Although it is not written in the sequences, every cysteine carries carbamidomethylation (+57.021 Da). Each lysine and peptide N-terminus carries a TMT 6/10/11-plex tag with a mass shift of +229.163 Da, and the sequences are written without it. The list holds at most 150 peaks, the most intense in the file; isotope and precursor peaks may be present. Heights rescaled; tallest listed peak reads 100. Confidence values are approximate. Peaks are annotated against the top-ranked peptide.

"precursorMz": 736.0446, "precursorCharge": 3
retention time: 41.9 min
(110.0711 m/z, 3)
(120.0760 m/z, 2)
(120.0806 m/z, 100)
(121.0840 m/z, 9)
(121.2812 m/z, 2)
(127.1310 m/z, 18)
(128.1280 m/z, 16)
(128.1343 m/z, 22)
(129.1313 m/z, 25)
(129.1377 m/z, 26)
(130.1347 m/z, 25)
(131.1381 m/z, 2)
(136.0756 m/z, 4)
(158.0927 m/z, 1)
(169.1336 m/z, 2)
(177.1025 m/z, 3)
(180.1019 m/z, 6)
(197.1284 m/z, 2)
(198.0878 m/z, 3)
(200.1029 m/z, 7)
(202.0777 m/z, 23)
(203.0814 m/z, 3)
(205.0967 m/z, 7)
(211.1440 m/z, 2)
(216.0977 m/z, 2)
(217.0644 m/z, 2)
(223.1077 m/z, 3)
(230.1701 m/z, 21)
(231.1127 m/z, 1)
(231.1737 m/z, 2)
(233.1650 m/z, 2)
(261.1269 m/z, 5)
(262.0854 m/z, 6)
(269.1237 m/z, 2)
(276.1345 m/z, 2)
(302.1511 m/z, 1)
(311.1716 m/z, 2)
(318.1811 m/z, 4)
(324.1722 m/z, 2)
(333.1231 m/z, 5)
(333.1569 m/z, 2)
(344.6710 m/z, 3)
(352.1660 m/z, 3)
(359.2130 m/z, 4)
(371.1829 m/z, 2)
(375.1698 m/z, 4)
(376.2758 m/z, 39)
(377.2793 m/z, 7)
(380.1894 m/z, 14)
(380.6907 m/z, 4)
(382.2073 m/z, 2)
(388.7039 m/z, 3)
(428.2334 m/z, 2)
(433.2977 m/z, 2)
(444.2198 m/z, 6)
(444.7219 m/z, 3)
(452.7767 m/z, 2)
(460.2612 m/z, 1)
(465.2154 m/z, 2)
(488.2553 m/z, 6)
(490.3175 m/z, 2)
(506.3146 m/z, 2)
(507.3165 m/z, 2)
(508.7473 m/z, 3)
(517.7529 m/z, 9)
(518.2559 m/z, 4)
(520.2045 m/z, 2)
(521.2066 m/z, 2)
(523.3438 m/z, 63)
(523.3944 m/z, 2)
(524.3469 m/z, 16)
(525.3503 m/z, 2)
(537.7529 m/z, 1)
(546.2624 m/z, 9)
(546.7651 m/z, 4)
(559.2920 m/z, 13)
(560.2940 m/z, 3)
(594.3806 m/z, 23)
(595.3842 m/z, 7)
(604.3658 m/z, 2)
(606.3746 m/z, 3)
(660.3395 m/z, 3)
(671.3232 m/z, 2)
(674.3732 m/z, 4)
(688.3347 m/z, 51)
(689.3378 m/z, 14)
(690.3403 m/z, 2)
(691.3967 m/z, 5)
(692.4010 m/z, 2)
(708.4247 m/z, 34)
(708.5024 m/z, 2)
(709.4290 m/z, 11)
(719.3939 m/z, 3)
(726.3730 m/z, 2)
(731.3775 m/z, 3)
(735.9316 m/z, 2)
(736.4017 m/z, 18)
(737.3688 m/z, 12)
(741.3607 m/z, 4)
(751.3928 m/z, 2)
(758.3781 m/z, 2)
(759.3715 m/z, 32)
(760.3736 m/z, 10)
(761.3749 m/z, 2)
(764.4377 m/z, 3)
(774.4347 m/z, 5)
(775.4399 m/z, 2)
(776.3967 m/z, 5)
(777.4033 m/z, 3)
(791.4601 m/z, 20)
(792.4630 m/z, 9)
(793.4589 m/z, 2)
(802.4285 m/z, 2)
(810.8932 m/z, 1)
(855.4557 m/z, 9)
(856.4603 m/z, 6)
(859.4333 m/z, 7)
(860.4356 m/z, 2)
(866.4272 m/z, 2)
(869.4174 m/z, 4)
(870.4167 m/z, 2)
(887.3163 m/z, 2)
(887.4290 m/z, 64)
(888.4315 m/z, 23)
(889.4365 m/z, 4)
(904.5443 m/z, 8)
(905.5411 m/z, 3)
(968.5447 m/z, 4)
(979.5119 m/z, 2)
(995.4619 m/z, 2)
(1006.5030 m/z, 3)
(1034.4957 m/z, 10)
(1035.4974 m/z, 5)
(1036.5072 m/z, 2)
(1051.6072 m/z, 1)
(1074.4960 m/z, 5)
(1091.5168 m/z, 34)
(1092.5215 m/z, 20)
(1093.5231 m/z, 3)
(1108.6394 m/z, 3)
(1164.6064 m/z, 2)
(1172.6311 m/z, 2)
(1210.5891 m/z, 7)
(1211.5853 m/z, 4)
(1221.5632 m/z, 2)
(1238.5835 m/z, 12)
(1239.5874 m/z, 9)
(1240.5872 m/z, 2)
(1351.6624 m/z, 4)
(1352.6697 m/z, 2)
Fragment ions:
m/z 376.2758: y1 +K
m/z 523.3438: y2 +F
m/z 594.3806: y3 +A
m/z 708.4247: y4 +N
m/z 855.4557: y5 +M(ox)
m/z 428.2334: y5^2
m/z 968.5447: y6 +L
m/z 1172.6311: y8 +GF
m/z 359.2130: b1 +E
m/z 488.2553: b2 +E
m/z 559.2920: b3 +A
m/z 688.3347: b4 +E
m/z 759.3715: b5 +A
m/z 887.4290: b6 +Q
m/z 1034.4957: b7 +F
m/z 1091.5168: b8 +G
m/z 1238.5835: b9 +F
m/z 1351.6624: b10 +L
m/z 506.3146: y2-NH3
m/z 691.3967: y4-NH3
m/z 791.4601: y5-CH4SO
m/z 904.5443: y6-CH4SO
m/z 1051.6072: y7-CH4SO
m/z 1108.6394: y8-CH4SO
m/z 751.3928: y11-NH3^2
m/z 741.3607: b5-H2O
m/z 869.4174: b6-H2O
m/z 1074.4960: b8-NH3
m/z 1221.5632: b9-NH3
m/z 460.2612: a2
m/z 660.3395: a4
m/z 731.3775: a5
m/z 859.4333: a6
m/z 1006.5030: a7
m/z 1210.5891: a9
m/z 177.1025: internal FG-CO
m/z 200.1029: internal AQ
m/z 205.0967: internal FG
m/z 261.1269: internal LM(ox)
m/z 262.0854: internal M(ox)N
m/z 276.1345: internal QF
m/z 318.1811: internal GFL
m/z 333.1231: internal M(ox)NA
m/z 333.1569: internal QFG
m/z 352.1660: internal FGF
m/z 375.1698: internal LM(ox)N
m/z 465.2154: internal GFLM(ox)
m/z 120.0806: F immonium
m/z 230.1701: whole tag
m/z 127.1310: reporter
m/z 128.1280: reporter
m/z 128.1343: reporter
m/z 129.1313: reporter
m/z 129.1377: reporter
m/z 130.1347: reporter
m/z 131.1381: reporter
m/z 121.0840: F immonium+i
m/z 231.1737: whole tag+i
m/z 377.2793: y1+i
m/z 524.3469: y2+i
m/z 525.3503: y2+2i
m/z 560.2940: b3+i
m/z 595.3842: y3+i
m/z 689.3378: b4+i
m/z 690.3403: b4+2i
m/z 692.4010: y4-NH3+i
m/z 709.4290: y4+i
m/z 760.3736: b5+i
m/z 761.3749: b5+2i
m/z 792.4630: y5-CH4SO+i
m/z 856.4603: y5+i
m/z 860.4356: a6+i
m/z 870.4167: b6-H2O+i
m/z 888.4315: b6+i
m/z 889.4365: b6+2i
m/z 905.5411: y6-CH4SO+i
m/z 1035.4974: b7+i
m/z 1036.5072: b7+2i
m/z 1092.5215: b8+i
m/z 1093.5231: b8+2i
m/z 1211.5853: a9+i
m/z 1239.5874: b9+i
m/z 1240.5872: b9+2i
m/z 1352.6697: b10+i
Proposed peptide: EEAEAQFGFLM(ox)NAFK [almost certain]
Mods: oxidation on M11
Molecular formula: C95[13C]8H154N20[15N]2O29S
Theoretical neutral mass: 2205.1182 Da
Mass error: -2.8 ppm
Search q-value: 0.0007
Order not shown by the fragments: none

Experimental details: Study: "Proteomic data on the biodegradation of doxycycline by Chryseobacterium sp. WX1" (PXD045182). The sample was sourced from Chryseobacterium sp. P567. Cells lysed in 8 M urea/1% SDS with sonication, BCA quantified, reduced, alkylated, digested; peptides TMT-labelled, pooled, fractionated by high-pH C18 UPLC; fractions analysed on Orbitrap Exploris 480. The peptides come from proteins digested with trypsin. The instrument in this experiment was Orbitrap Exploris 480; ions were fragmented by HCD.